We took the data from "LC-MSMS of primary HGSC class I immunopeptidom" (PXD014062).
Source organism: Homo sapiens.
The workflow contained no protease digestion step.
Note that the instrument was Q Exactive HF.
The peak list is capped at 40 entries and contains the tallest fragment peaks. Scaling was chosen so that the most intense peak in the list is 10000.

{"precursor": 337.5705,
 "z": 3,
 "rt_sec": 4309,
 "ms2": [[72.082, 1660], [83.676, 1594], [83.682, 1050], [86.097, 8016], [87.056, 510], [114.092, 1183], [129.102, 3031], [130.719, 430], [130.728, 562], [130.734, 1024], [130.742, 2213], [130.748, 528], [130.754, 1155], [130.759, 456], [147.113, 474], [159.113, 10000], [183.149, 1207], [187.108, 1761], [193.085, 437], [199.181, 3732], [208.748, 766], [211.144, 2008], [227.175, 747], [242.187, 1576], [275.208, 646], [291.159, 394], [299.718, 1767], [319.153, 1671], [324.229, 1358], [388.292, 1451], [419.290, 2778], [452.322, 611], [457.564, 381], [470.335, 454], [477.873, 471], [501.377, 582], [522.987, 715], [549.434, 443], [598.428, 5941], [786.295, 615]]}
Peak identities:
| m/z | ion |
|---|---|
| 72.082 | imm(V) |
| 86.097 | imm(L/I) |
| 129.102 | y1-H2O |
| 147.113 | y1 |
| 159.113 | a2 |
| 183.149 | internal-LP-CO |
| 187.108 | b2 |
| 199.181 | internal-IL-CO |
| 211.144 | internal-LP |
| 227.175 | internal-IL |
| 242.187 | internal-LK |
| 275.208 | y2 |
| 299.718 | y5 2+ |
| 324.229 | internal-ILP |
| 388.292 | y3 |
| 452.322 | internal-PILK |
| 501.377 | y4 |
| 598.428 | y5 |
First choice: SVILPILKK
Posterior probability: 99%
Modifications: none
Calculated mass: 1009.6900 Da
Error: -0.3 ppm
Backbone bonds with an ion: 6 of 8
Taxon: Homo sapiens
Order taken from the database: S1-V2